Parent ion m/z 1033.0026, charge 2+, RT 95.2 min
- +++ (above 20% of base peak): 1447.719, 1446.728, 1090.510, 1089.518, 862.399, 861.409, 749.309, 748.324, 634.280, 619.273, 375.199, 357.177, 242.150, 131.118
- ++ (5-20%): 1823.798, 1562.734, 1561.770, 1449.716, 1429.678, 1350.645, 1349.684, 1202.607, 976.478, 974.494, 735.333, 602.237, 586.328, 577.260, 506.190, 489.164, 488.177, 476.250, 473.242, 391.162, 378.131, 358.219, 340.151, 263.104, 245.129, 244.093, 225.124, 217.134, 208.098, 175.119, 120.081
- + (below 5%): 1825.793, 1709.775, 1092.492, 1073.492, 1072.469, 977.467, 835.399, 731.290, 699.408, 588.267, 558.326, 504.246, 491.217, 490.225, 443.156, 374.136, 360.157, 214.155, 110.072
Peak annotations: 175.119 -> y1 +R | 375.199 -> y3 +AE | 490.225 -> y4 +D | 577.260 -> y5 +S | 634.280 -> y6 +G | 748.324 -> y7 +N | 861.409 -> y8 +I | 974.494 -> y9 +L | 1089.518 -> y10 +D | 1202.607 -> y11 +I | 1349.684 -> y12 +F | 1446.728 -> y13 +P | 242.150 -> b2 +LQ | 357.177 -> b3 +D | 504.246 -> b4 +F | 619.273 -> b5 +D | 976.478 -> b8 +PFI | 731.290 -> y7-17 | 225.124 -> b2-17 | 340.151 -> b3-17 | 1073.492 -> b9-18 | 214.155 -> a2 | 476.250 -> a4 | 217.134 -> PF-28 internal | 244.093 -> QD internal | 245.129 -> PF internal | 263.104 -> DF internal | 360.157 -> FDP internal | 378.131 -> DFD internal | 391.162 -> QDF internal | 473.242 -> DPFI internal | 506.190 -> QDFD internal | 586.328 -> PFIDL internal | 699.408 -> PFIDLI internal | 120.081 -> imm F
Rank 1: LQDFDPFIDLINGSDAER, 0.90
Modified residues: none
Molecular formula: C91H137N23O32
Monoisotopic mass: 2063.9800 Da
Precursor mass error: +5.2 ppm
Share of listed intensity explained: 64%
Cleavages seen: 15 of 17
From protein: Dynein axonemal heavy chain 7 (Dhc36C, A0A6H2EJG3)
Position in protein: 480-497
Organism: Drosophila melanogaster
Measured neutral mass: 2063.991 Da

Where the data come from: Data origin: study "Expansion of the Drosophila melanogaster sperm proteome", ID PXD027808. Organism: Drosophila melanogaster. Recorded for this sample: strain: w1118; material: sperm from seminal vesicles; time: 7 days old; medium: cornmeal medium. Enzyme used for proteolysis: trypsin. Data acquired on Q Exactive.